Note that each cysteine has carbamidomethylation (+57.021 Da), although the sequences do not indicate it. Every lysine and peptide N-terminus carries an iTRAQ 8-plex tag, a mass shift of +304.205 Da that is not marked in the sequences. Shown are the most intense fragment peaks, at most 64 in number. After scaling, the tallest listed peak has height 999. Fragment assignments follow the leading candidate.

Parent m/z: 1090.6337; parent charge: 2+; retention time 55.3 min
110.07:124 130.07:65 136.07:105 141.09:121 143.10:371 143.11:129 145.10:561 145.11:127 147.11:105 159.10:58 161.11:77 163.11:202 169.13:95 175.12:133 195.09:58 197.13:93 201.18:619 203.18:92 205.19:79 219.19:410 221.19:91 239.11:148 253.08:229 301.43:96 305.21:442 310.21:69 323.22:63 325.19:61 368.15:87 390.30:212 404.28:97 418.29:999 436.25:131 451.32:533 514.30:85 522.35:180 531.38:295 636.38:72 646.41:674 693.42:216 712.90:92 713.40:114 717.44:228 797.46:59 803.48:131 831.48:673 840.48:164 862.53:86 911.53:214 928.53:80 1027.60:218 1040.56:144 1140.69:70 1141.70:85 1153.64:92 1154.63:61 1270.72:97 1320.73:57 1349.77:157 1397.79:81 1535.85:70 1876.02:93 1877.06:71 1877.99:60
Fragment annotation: 451.32 y1+ +K | 522.35 y2+ +A | 693.42 y4+ +GN | 840.48 y5+ +F | 911.53 y6+ +A | 1040.56 y7+ +E | 1153.64 y8+ +L | 1349.77 y10+ +PV | 418.29 b1+ +I | 531.38 b2+ +L | 646.41 b3+ +D | 717.44 b4+ +A | 831.48 b5+ +N | 928.53 b6+ +P | 1027.60 b7+ +V | 1140.69 b8+ +L | 390.30 a1+ | 169.13 internal-PV-CO | 197.13 internal-PV | 310.21 internal-PVL | 305.21 intact tag | 1141.70 b8+ M+1
Peptide: ILDANPVLEAFGNAK (prob. 99%)
Formula: C85[13C]14H162N24[15N]2O28; Monoisotopic mass: 2179.2462 Da; Precursor error: +3.0 ppm; Bond coverage: 13 of 14; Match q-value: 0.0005; Protein match: Myosin heavy chain 95F (C7M84_004924, A0A3R7N3Q3); Location: 183-197; Organism: Penaeus vannamei; Neutral mass: 2179.253 Da; Order not fixed by the main ion series: G12-N13

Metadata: In terms of species, the sample is from Penaeus vannamei. Sample conditions: material: hepatopancreas; treatment: white spot syndrome virus infection; time: 12 h post infection. Enzyme used for proteolysis: trypsin. Acquisition instrument: Q Exactive HF.